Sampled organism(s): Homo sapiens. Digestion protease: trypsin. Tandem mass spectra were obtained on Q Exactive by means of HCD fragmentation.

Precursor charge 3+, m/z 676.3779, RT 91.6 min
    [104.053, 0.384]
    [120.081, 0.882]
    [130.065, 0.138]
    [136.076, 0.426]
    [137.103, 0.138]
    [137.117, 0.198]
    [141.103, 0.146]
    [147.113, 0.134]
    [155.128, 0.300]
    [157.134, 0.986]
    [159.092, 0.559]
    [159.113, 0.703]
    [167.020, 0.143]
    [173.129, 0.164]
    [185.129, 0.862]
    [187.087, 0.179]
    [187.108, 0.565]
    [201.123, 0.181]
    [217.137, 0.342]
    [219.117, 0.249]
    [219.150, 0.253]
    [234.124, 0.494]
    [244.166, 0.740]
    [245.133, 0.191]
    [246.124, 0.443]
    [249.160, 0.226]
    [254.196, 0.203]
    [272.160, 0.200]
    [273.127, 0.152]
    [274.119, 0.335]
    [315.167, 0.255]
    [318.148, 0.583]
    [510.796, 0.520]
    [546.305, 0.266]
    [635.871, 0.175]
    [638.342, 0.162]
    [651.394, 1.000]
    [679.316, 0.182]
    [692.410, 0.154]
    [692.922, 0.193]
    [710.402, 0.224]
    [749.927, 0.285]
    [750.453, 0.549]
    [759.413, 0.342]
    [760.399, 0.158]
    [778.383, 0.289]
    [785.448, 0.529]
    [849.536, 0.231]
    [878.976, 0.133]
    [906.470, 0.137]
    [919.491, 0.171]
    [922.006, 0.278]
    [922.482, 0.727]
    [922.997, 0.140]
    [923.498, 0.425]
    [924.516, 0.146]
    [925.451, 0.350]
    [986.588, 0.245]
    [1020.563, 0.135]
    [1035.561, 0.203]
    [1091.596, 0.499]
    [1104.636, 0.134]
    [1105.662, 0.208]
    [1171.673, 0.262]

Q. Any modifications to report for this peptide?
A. Yes, the peptide is modified: a heavy SILAC label on K20.

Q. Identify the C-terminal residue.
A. Lysine (K).

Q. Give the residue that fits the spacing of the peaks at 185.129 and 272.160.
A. They sit 87.031 apart, and that matches serine (S) (residue mass 87.032).

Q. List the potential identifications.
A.
- IASWADLVNAHVVPGSGVVK[+8.0142], very strong

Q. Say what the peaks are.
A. {"y1-18": 137.12, "y1": 155.13, "a2": 157.13, "Imm-W": 159.09, "b2": 185.13, "a3": 244.17, "y5^2": 249.16, "y2": 254.20, "b3": 272.16, "y13^2": 635.87, "y7": 651.39, "y14^2": 692.41, "y15^2": 749.93, "y8": 750.45, "y16^2": 785.45, "y9": 849.54, "y18^2": 922.01, "y10": 986.59, "y12": 1171.67}

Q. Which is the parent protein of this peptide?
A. Uridine 5'-monophosphate synthase (UMPS, P11172), residues 333 to 352.

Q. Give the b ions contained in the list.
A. b2 and b3.

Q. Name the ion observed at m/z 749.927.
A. What appears at m/z 749.927 is y15^2, namely the last 15 residues (DLVNAHVVPGSGVVK), charge 2+.